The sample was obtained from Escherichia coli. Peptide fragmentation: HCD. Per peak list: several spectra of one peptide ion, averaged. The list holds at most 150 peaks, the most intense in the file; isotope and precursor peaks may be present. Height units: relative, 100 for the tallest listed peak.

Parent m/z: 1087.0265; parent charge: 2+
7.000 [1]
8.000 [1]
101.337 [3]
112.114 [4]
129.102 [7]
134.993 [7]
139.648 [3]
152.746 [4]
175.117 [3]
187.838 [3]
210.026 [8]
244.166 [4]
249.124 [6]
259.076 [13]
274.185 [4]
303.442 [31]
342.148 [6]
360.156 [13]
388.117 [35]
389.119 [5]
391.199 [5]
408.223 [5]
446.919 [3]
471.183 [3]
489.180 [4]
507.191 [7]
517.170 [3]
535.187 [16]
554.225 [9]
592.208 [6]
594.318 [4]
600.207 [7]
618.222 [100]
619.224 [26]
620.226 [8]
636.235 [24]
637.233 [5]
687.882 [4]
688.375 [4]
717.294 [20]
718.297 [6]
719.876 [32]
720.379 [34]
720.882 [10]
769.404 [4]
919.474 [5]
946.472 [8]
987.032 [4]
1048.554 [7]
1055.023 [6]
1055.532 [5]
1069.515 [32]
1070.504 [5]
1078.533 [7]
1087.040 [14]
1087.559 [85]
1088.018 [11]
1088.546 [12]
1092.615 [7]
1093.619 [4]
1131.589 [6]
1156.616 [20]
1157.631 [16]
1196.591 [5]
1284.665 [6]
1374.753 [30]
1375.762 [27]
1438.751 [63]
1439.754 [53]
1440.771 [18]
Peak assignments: y2 = 244.166; y3 = 391.199; y8 = 946.472; y10 = 1156.616; y12 = 1284.665; y14 = 1438.751; y14^2 = 719.876; y15^2 = 769.404; b2 = 259.076; b3 = 388.117; b4 = 535.187; b5 = 636.235; y1-18 = 129.102; y10-64 = 1092.615; y14-64 = 1374.753; y14-64^2 = 687.882; b4-64 = 471.183; b4-18 = 517.170; b5-18 = 618.222; b6-18 = 717.294; a4 = 507.191; prec-64^2 = 1055.023; prec-17^2 = 1078.533; prec^2 = 1087.040; internal-FT = 249.124; b3 M+1 = 389.119; b5-18 M+1 = 619.224; b5-18 M+2 = 620.226; b5 M+1 = 637.233; y14-64^2 M+1 = 688.375; b6-18 M+1 = 718.297; y14^2 M+1 = 720.379; y14^2 M+2 = 720.882; prec-64^2 M+1 = 1055.532; y10-64 M+1 = 1093.619; y10 M+1 = 1157.631; y14-64 M+1 = 1375.762; y14 M+1 = 1439.754; y14 M+2 = 1440.771
Best hit: Q[Gln->pyro-Glu]M[Oxidation]EFTVPGGAPITGFLHM[Oxidation]PK
Assignment confidence: 99%
Calculated monoisotopic mass: 2172.0384 Da
Share of listed intensity explained: 69%
From protein: Esterase FrsA (frsA, P04335)
Location: 170-189
Protein's organism: Escherichia coli
Residues whose order the peaks leave open: Q1-M2, P7-G8, G9-A10, P11-I12, T13-H17, P19-K20